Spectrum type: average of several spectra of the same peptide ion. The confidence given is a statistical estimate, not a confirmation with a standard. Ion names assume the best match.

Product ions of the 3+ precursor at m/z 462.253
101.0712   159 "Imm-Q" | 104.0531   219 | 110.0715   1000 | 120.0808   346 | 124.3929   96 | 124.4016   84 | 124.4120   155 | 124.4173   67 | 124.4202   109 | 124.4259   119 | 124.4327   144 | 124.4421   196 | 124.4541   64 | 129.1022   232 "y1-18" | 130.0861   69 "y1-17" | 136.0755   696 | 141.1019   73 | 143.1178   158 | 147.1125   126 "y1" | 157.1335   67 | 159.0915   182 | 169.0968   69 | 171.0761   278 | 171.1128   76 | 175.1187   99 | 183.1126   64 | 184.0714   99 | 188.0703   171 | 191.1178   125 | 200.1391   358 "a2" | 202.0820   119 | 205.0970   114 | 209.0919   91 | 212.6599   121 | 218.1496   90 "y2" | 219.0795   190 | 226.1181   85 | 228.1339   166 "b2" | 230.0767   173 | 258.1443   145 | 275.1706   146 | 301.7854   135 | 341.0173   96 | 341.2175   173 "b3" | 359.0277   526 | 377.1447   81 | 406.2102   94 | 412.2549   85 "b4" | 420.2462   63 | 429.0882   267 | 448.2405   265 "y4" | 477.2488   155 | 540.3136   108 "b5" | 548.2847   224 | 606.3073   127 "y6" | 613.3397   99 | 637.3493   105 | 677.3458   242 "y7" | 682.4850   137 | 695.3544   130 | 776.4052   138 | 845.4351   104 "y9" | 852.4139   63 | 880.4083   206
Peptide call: NLLAQPAAGTTEAK, probability 99%
Modifications: none
Monoisotopic mass: 1383.7358 Da
Matched intensity: 21%
Cleavages seen: 9 of 13
Taxon: Escherichia coli

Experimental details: Material from Escherichia coli was analysed. Fragmentation type: HCD.